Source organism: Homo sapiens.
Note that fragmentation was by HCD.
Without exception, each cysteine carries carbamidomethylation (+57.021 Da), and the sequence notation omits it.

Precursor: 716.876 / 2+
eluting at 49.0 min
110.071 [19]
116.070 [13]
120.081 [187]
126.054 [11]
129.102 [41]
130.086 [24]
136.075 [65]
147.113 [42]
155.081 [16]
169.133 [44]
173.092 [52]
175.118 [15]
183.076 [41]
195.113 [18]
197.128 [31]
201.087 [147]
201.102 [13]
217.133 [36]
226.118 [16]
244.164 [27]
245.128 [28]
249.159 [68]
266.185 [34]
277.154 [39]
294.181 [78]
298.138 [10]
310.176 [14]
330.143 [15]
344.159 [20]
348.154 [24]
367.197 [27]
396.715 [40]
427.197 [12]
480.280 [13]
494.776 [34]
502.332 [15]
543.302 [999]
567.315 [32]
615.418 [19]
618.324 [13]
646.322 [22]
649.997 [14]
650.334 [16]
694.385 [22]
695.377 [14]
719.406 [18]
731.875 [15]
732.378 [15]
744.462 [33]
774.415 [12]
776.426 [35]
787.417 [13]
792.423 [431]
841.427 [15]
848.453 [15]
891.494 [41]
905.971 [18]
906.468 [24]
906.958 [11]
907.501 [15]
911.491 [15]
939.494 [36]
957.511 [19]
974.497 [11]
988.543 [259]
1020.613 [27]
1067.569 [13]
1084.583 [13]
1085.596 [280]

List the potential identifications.
EAFPPVPQSLGYK
Confidence in the match: very high, 99%
Other candidates: n/a

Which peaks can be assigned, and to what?
147.11 -> y1 +K; 310.18 -> y2 +Y; 367.20 -> y3 +G; 480.28 -> y4 +L; 567.32 -> y5 +S; 695.38 -> y6 +Q; 792.42 -> y7 +P; 396.72 -> y7++; 891.49 -> y8 +V; 988.54 -> y9 +P; 494.78 -> y9++; 1085.60 -> y10 +P; 543.30 -> y10++; 201.09 -> b2 +EA; 348.15 -> b3 +F; 129.10 -> y1-H2O; 130.09 -> y1-NH3; 774.42 -> y7-H2O; 183.08 -> b2-H2O; 330.14 -> b3-H2O; 427.20 -> b4-H2O; 173.09 -> a2; 169.13 -> internal-PV-CO; 195.11 -> internal-PP; 197.13 -> internal-PV; 217.13 -> internal-FP-CO; 226.12 -> internal-PQ; 245.13 -> internal-FP; 294.18 -> internal-PPV; 646.32 -> internal-PQSLGY; 120.08 -> imm. F; 136.08 -> imm. Y

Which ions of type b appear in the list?
b2 and b3.

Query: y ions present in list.
y1, y2, y3, y4, y5, y6, y7, y8, y9 and y10.